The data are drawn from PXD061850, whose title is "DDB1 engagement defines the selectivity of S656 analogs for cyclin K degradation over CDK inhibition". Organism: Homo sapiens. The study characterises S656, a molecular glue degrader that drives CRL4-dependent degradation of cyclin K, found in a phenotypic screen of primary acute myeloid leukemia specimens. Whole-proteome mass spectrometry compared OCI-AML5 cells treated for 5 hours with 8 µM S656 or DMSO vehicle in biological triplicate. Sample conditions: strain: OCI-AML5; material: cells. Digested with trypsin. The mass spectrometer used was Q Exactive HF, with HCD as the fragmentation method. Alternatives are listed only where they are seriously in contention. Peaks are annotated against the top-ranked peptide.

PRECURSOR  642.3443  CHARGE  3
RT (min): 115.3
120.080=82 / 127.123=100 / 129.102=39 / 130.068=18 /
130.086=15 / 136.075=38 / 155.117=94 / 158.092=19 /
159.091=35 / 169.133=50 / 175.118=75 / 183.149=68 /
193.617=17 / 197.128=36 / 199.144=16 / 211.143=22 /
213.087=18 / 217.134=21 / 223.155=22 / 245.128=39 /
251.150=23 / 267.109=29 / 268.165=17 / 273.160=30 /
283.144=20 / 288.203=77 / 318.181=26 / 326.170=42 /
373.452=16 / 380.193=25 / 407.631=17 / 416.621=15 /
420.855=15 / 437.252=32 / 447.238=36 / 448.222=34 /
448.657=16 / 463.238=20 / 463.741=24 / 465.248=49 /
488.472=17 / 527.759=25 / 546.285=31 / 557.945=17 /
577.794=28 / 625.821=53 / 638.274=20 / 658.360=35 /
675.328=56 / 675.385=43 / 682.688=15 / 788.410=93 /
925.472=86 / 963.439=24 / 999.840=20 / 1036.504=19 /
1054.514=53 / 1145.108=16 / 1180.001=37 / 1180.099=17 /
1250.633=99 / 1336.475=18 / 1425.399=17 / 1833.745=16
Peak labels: 120.080: immonium F, 127.123: a1, 136.075: immonium Y, 155.117: b1, 158.092: y1-NH3, 169.133: int PV-CO, 175.118: y1, 183.149: int PI-CO, 197.128: int PV, 211.143: int PI, 217.134: int FP-CO, 223.155: int HL-CO, 245.128: int FP, 251.150: int HL, 267.109: int EH, 288.203: y2, 318.181: b2, 326.170: int PVE, 380.193: int EHL, 437.252: a3, 447.238: b3-H2O, 448.222: b3-NH3, 463.238: y7++, 465.248: b3, 527.759: y8++, 546.285: y4, 625.821: y10++, 658.360: b5-NH3, 675.328: y5, 675.385: b5, 788.410: y6, 925.472: y7, 1036.504: y8-H2O, 1054.514: y8, 1250.633: y10
Interpretation: (+26)-KYFPIPVEHLEEEIR (probable)
PTMs: an acetaldehyde adduct on the N-terminus
Explained intensity: 74%
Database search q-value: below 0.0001
Protein match: Receptor-type tyrosine-protein phosphatase epsilon (PTPRE, P23469)
Residues: 111-125
Residues whose order the peaks leave open: P4-I5, P6-V7